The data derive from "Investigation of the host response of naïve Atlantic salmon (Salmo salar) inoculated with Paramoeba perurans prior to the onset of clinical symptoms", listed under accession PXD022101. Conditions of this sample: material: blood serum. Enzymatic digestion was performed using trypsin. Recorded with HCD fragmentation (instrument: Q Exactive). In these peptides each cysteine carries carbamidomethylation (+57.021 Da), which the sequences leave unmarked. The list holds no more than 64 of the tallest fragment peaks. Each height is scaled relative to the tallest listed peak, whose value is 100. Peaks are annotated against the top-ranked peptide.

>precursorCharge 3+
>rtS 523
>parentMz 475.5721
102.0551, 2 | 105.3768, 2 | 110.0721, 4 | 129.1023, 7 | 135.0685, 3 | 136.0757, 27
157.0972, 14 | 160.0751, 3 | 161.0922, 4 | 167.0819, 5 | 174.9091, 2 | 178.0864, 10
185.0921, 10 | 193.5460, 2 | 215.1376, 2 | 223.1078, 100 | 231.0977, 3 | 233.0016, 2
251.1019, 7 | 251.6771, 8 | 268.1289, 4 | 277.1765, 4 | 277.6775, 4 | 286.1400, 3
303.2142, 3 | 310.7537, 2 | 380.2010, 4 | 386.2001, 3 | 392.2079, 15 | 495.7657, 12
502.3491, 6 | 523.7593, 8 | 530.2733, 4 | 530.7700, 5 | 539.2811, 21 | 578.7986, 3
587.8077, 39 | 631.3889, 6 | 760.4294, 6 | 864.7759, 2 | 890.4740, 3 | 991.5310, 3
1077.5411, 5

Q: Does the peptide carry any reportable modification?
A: None.

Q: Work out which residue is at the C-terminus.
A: Lysine, written K.

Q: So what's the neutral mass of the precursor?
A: Neutral mass: 1423.694 Da; formula: (m/z − 1.00728) × 3.

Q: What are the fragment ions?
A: y2 +RK (303.21), y4 +AK (502.35), y4 2+ (251.68), y5 +E (631.39), y6 +E (760.43), y8 2+ +TE (495.77), y9 2+ +S (539.28), y10 2+ +P (587.81), y10 3+ (392.21), b2 +SY (251.10), y1-H2O (129.10), y9-H2O 2+ (530.27), y9-NH3 2+ (530.77), y10-H2O 2+ (578.80), a2 (223.11), internal-PS-CO (157.10), internal-PS-H2O (167.08), internal-PS (185.09), internal-TE (231.10), internal-PST-H2O (268.13), internal-PST (286.14), immonium E (102.06), immonium Y (136.08)

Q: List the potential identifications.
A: SYPSTEEEAKRK (very high)